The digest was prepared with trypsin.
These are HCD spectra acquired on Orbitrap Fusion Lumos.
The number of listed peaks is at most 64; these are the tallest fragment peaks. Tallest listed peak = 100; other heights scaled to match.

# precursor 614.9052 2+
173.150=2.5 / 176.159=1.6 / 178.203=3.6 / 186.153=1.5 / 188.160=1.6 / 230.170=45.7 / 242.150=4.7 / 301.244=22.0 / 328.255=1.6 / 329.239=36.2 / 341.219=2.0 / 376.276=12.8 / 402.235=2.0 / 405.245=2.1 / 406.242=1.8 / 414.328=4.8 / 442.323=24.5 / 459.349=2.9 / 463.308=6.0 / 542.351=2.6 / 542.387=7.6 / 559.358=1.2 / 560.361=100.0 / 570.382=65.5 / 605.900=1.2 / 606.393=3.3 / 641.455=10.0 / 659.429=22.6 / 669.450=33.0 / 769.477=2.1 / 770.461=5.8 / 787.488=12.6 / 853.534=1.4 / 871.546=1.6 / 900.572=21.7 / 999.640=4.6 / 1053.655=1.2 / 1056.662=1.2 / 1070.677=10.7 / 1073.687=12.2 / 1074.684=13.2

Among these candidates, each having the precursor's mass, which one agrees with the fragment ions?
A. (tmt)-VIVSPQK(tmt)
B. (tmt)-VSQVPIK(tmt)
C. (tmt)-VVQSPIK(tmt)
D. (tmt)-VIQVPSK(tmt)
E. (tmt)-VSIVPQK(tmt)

It is D, (tmt)-VIQVPSK(tmt).

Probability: 0.99
Peak assignments:
* 376.276 = y1+
* 463.308 = y2+
* 560.361 = y3+
* 659.429 = y4+
* 787.488 = y5+
* 900.572 = y6+
* 329.239 = b1+
* 442.323 = b2+
* 570.382 = b3+
* 669.450 = b4+
* 853.534 = b6+
* 542.351 = y3-H2O+
* 769.477 = y5-H2O+
* 770.461 = y5-NH3+
* 301.244 = a1+
* 414.328 = a2+
* 542.387 = a3+
* 641.455 = a4+
* 605.900 = precursor-H2O++
* 606.393 = precursor-NH3++
* 242.150 = int(IQ)
* 341.219 = int(IQV)
* 230.170 = cleaved tag